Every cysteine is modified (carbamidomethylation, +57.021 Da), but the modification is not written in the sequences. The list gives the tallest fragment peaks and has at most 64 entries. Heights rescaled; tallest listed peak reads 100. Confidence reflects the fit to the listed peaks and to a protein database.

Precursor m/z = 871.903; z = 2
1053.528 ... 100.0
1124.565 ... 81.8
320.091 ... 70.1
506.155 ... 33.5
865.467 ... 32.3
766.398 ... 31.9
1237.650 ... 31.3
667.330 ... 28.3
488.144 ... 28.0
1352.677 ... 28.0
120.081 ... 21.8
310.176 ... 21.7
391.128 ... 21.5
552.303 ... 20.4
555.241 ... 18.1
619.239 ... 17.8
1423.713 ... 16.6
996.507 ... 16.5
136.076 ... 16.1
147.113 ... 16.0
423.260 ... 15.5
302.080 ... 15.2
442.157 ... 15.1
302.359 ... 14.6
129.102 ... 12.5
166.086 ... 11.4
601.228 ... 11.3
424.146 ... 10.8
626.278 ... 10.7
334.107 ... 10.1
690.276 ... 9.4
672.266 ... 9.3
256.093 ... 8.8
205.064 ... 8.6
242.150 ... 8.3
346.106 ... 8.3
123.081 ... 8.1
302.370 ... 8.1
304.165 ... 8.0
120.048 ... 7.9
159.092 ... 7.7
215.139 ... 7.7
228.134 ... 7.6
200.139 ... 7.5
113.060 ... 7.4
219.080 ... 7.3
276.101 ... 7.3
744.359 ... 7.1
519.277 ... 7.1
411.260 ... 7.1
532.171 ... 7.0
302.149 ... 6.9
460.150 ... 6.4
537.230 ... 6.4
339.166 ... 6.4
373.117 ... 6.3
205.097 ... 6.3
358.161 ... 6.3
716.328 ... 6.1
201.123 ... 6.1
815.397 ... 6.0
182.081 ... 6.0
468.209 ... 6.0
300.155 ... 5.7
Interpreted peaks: y1 147.113 | y2 310.176 | y3 423.260 | y4 552.303 | y5 667.330 | y6 766.398 | y7 865.467 | y8 996.507 | y9 1053.528 | y10 1124.565 | y11 1237.650 | y12 1352.677 | y13 1423.713 | b3 320.091 | b4 391.128 | b5 506.155 | b6 619.239 | b7 690.276 | y1-18 129.102 | b3-64 256.093 | b3-18 302.080 | b4-18 373.117 | b5-64 442.157 | b5-18 488.144 | b6-64 555.241 | b6-18 601.228 | b7-64 626.278 | b7-18 672.266 | internal GM[+15.9949] 205.064 | internal M[+15.9949]A 219.080 | internal LAG 242.150 | internal GM[+15.9949]A 276.101 | internal ADL 300.155 | internal M[+15.9949]AD 334.107 | internal DEL 358.161 | immonium Y 136.076
Putative peptide: DGM[+15.9949]ADLAGMVVDELYK
P(correct): 0.99
Modifications: oxidation on M3 | Formula: C74H119N17O27S2 | Theoretical neutral mass: 1741.7903 Da | Matched intensity: 78% | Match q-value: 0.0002 | Measured neutral mass: 1741.791 Da | Peptide ends: one end was not made by the enzyme | Residues whose order the peaks leave open: D1-M3

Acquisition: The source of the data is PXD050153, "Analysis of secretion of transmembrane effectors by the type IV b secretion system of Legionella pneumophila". Taxonomy: Legionella pneumophila. The peptides result from digestion with trypsin. Acquisition: HCD on Q Exactive.